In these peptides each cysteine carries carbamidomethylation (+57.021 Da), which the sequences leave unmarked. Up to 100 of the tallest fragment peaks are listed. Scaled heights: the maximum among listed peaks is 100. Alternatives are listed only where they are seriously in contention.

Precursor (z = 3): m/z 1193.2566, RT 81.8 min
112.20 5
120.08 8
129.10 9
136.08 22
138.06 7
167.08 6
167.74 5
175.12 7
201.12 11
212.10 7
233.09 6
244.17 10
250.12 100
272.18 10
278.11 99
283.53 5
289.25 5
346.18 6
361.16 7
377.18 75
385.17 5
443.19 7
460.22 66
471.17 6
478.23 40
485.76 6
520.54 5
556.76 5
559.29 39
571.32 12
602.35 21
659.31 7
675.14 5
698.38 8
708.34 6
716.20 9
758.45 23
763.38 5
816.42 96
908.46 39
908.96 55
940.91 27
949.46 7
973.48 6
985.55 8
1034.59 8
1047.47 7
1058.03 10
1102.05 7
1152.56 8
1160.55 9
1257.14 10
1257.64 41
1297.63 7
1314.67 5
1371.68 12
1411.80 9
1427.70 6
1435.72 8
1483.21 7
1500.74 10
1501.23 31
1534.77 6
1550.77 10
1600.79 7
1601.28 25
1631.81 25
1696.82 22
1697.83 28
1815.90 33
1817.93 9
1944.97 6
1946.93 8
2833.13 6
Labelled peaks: 602.35: y6 | 758.45: y7 | 1034.59: y9 | 1534.77: y13 | 1631.81: y14 | 816.42: y14++ | 1815.90: y16 | 908.46: y16++ | 1944.97: y17 | 1058.03: y19++ | 1257.14: y23++ | 1314.67: y24++ | 1371.68: y25++ | 1435.72: y26++ | 1501.23: y27++ | 1550.77: y28++ | 1601.28: y29++ | 278.11: b2 | 377.18: b3 | 478.23: b4 | 708.34: b6 | 1946.93: b18 | 129.10: y1-H2O | 201.12: y4-NH3++ | 460.22: b4-H2O | 559.29: b5-H2O | 1047.47: b9-H2O | 250.12: a2 | 136.08: imm. Y | 908.96: y16++ M+1
Hits:
  NYVTVMQNN(+0.98)PLTSGLEPSPPQCDYIRPSLTGK (0.65)
  NYVTVMQN(+0.98)NPLTSGLEPSPPQCDYIRPSLTGK (0.15)
  NYVTVMQNNPLTSGLEPSPPQCDYIRPSLTGK selected as M+1 (0.05)
Species: Homo sapiens; Precursor neutral mass: 3576.748 Da

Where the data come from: The sample comes from Homo sapiens. The sample: material: kidney tissue; method: LC-MS/MS, Q Exactive HF. The proteins underwent trypsin digestion. The method of fragmentation was HCD.